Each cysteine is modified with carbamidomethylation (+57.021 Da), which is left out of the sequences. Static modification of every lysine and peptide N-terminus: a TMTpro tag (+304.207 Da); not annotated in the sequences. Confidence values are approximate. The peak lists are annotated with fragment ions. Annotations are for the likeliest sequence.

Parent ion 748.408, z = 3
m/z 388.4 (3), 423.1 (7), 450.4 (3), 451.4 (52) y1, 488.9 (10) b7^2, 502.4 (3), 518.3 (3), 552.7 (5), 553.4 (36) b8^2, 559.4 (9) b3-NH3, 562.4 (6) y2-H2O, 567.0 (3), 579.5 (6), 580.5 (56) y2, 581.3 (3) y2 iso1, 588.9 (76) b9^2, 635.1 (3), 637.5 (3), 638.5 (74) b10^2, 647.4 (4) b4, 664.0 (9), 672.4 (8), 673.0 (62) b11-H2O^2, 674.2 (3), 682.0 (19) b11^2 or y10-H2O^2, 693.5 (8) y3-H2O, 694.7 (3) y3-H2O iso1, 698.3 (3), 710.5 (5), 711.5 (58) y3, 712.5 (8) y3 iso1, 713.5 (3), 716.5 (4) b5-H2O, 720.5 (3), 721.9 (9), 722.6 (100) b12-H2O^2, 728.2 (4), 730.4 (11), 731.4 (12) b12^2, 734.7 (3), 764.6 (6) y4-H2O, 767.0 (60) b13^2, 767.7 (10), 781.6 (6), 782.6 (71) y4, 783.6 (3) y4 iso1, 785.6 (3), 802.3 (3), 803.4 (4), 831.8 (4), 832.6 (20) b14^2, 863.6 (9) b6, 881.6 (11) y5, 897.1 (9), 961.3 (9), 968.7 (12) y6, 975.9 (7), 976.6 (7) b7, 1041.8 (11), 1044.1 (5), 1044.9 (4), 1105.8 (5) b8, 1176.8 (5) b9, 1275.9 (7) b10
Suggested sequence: EAAASEIEAVSVAMEK 99%
Chemical formula: C84[13C]14H165N19[15N]4O33S | Theoretical neutral mass: 2242.2012 Da | Intensity explained: 82% | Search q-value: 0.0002 | From protein: DNA excision repair protein ERCC-5 (ERCC5, P28715) | Residues: 1028-1043 | Organism: Homo sapiens | Precursor neutral mass: 2242.202 Da

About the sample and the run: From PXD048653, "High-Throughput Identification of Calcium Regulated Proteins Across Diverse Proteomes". Sample: Homo sapiens. Experimental condition: strain: HEK293T; material: cell lysate, soluble fraction after heating; treatment: thermal gradient 42-62 °C (PISA). Peptides were generated by digestion with trypsin. Instrument: Orbitrap Eclipse; fragmentation: CID. Fragment m/z values are accurate only to about 0.5.